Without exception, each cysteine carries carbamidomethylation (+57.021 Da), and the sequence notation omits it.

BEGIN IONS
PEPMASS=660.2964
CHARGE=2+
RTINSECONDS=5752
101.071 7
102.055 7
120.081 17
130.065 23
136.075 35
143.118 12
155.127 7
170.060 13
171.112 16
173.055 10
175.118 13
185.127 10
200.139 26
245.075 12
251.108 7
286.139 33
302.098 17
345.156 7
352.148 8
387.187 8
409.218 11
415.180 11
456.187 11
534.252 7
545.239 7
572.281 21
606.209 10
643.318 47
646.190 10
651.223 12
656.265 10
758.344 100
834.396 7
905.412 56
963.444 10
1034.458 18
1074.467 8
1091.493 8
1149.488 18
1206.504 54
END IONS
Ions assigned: [(175.118, "y(1)"), (409.218, "y(3)"), (572.281, "y(4)"), (643.318, "y(5)"), (758.344, "y(6)"), (905.412, "y(7)"), (1034.458, "y(8)"), (1149.488, "y(9)"), (1206.504, "y(10)"), (171.112, "b(2)"), (286.139, "b(3)"), (415.180, "b(4)"), (143.118, "a(2)"), (387.187, "a(4)"), (173.055, "GD internal"), (245.075, "DE internal"), (302.098, "GDE internal"), (102.055, "imm E"), (120.081, "imm F"), (136.075, "imm Y")]
Best match: IGDEFN[+0.9840]AYYAR (0.99)
Modified residues: deamidation on N6; Elemental formula: C60H82N14O20; Calculated monoisotopic mass: 1318.5830 Da; Precursor mass error: -3.6 ppm; Bonds covered: 9 of 10; Species: Homo sapiens; Residues the ladder does not order: Y9-A10

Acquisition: This one is from Homo sapiens. For digestion, trypsin was used. Fragmentation technique: HCD.